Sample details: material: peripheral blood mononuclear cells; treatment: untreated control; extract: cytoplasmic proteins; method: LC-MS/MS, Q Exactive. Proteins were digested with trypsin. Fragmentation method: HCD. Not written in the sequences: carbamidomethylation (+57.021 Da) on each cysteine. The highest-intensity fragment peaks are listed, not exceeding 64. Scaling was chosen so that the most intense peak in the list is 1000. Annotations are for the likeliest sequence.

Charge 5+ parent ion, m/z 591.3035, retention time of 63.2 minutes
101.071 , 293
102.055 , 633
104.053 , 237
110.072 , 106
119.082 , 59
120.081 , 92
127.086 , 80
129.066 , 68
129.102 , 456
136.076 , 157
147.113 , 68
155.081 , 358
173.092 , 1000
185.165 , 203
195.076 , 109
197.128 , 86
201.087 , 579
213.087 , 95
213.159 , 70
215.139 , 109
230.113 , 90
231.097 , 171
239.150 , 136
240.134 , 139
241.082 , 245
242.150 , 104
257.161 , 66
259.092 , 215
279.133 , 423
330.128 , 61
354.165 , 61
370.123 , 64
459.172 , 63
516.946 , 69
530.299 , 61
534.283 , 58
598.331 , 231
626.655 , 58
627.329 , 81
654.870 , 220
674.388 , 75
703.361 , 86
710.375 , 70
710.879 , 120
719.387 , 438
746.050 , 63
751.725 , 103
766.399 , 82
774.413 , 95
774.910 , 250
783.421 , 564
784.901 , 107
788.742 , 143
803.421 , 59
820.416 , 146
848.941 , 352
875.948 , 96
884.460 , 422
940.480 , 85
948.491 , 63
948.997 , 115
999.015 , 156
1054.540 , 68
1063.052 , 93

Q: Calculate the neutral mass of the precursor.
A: The calculation (m/z − 1.00728) × 5 returns 2951.481 Da.

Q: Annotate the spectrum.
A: 147.113 -> y1+ +K, 674.388 -> y5+, 803.421 -> y6+ +E, 598.331 -> y9++ +HRV, 654.870 -> y10++ +L, 719.387 -> y11++ +E, 783.421 -> y12++ +Q, 848.941 -> y13++ +M, 884.460 -> y14++ +A, 948.491 -> y15++ +Q, 999.015 -> y16++ +T, 1063.052 -> y17++ +Q, 751.725 -> y18+++ +K, 201.087 -> b2+ +AE, 330.128 -> b3+ +E, 459.172 -> b4+ +E, 129.102 -> y1-H2O+, 710.879 -> y11-NH3++, 774.413 -> y12-H2O++, 774.910 -> y12-NH3++, 875.948 -> y14-NH3++, 1054.540 -> y17-NH3++, 173.092 -> a2+, 230.113 -> int(QT), 231.097 -> int(EE-CO), 241.082 -> int(EE-H2O), 242.150 -> int(IQ), 257.161 -> int(QK), 259.092 -> int(EE), 101.071 -> Q immonium, 102.055 -> E immonium, 104.053 -> M immonium, 110.072 -> H immonium, 948.997 -> y15++ iso1

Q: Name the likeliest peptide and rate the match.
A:
  AEEEIQKQTQAMQELHRVELEREK (almost certain, 99%)

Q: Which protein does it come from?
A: GTPase IMAP family member 4 (GIMAP4, Q9NUV9), residues 229 to 252.

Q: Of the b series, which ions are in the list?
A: b2, b3 and b4.